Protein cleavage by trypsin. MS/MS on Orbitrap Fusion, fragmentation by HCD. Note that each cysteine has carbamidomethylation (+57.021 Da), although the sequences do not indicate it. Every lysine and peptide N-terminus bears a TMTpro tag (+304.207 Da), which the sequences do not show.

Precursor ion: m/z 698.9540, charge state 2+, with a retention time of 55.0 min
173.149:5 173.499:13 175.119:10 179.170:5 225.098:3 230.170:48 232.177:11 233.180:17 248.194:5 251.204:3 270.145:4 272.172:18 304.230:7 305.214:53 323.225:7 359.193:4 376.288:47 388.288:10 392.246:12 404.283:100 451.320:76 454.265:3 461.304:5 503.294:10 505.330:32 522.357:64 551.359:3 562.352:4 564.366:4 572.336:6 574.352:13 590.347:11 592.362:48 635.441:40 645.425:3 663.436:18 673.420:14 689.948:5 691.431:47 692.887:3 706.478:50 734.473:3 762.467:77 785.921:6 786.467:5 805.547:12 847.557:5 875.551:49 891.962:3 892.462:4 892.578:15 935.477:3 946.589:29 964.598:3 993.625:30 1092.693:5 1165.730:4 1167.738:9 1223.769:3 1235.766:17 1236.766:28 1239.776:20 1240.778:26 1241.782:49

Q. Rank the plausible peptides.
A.
#1 VTSVALAK - near certain, 99%

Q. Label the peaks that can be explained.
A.
m/z 451.320: y1
m/z 522.357: y2
m/z 635.441: y3
m/z 706.478: y4
m/z 805.547: y5
m/z 892.578: y6
m/z 993.625: y7
m/z 404.283: b1
m/z 505.330: b2
m/z 592.362: b3
m/z 691.431: b4
m/z 762.467: b5
m/z 875.551: b6
m/z 946.589: b7
m/z 574.352: b3-H2O
m/z 673.420: b4-H2O
m/z 376.288: a1
m/z 564.366: a3
m/z 663.436: a4
m/z 734.473: a5
m/z 847.557: a6
m/z 689.948: precursor-H2O^2+
m/z 359.193: internal TSVA
m/z 305.214: tag ion